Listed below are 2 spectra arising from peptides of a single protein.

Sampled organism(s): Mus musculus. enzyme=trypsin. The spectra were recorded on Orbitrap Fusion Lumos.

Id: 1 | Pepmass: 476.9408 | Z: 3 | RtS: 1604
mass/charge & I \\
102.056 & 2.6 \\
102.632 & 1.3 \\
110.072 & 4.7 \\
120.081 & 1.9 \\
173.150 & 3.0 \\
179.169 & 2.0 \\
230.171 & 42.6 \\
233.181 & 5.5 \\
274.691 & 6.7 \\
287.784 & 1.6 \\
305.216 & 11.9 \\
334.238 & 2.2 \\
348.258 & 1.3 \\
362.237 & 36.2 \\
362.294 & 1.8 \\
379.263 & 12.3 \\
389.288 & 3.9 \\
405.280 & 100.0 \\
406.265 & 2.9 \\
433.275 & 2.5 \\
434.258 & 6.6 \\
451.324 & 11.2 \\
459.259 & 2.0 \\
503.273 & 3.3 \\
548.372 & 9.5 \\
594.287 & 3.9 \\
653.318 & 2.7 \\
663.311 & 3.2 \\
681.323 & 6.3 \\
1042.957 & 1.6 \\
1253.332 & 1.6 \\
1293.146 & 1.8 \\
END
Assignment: (+304.21)-EC(+57.02)SLSPK(+304.21)
Est. probability: 95%
Peaks accounted for: {"y1": 451.324, "y2": 548.372, "y2²⁺": 274.691, "b1": 434.258, "b2": 594.287, "b3": 681.323, "b3-H2O": 663.311, "a1": 406.265, "a3": 653.318, "E immonium": 102.056, "cleaved tag": 305.216}

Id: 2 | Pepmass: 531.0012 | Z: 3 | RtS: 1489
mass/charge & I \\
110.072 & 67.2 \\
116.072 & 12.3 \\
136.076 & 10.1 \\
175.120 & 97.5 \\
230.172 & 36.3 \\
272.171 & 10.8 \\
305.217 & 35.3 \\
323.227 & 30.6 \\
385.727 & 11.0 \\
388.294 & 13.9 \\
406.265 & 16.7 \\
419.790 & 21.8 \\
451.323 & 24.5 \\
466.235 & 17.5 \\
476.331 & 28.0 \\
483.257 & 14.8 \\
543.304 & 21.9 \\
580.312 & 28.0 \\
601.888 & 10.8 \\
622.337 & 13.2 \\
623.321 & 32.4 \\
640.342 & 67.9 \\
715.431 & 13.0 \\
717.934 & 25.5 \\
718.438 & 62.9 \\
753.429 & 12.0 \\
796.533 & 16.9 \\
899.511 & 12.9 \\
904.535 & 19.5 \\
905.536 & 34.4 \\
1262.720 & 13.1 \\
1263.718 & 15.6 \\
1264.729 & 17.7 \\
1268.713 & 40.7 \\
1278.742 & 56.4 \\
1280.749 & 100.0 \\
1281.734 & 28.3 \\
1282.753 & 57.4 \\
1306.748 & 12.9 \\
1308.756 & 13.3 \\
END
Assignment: (+304.21)-TK(+304.21)LPPGVDR
Est. probability: 99%
Peaks accounted for: {"y1": 175.120, "y6": 640.342, "y7": 753.429, "b1": 406.265, "b2²⁺": 419.790, "b3²⁺": 476.331, "b6²⁺": 601.888, "y6-H2O": 622.337, "y6-NH3": 623.321, "internal PPGVD": 466.235, "cleaved tag": 305.217}

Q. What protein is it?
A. Dematin (Dmtn, Q9WV69).

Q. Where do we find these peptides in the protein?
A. ECSLSPK (83-89), TKLPPGVDR (356-364).

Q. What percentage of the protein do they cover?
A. 16 of its 405 residues (4%).